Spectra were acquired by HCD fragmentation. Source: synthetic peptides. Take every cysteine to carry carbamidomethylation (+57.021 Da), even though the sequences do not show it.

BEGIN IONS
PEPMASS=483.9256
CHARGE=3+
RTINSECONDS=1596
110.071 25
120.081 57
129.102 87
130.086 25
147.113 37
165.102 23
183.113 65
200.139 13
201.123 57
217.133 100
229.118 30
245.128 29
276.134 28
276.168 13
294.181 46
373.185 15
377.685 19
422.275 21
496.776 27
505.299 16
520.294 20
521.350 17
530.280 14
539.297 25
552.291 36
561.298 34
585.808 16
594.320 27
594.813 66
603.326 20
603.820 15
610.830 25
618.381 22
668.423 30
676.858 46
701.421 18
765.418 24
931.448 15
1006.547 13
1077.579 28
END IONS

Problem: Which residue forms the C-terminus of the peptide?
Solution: Residue: lysine (K).

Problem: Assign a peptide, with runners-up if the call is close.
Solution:
1. PFQANSHFVKFK, confident, 99%

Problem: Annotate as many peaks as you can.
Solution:
| m/z | ion |
|---|---|
| 147.113 | y(1)+ |
| 294.181 | y(2)+ |
| 422.275 | y(3)+ |
| 521.350 | y(4)+ |
| 1006.547 | y(8)+ |
| 1077.579 | y(9)+ |
| 539.297 | y(9)++ |
| 603.326 | y(10)++ |
| 676.858 | y(11)++ |
| 245.128 | b(2)+ |
| 373.185 | b(3)+ |
| 129.102 | y(1)-H2O+ |
| 130.086 | y(1)-NH3+ |
| 276.168 | y(2)-H2O+ |
| 594.320 | y(10)-H2O++ |
| 594.813 | y(10)-NH3++ |
| 217.133 | a(2)+ |
| 276.134 | internal FQ |
| 110.071 | immonium H |
| 120.081 | immonium F |

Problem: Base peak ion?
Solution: m/z 217.133 is labelled a(2)+, which refers to the first 2 residues (PF), charge 1+, minus CO.

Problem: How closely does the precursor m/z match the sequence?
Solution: Compared with the calculated m/z (483.9261), the error amounts to -1.0 ppm.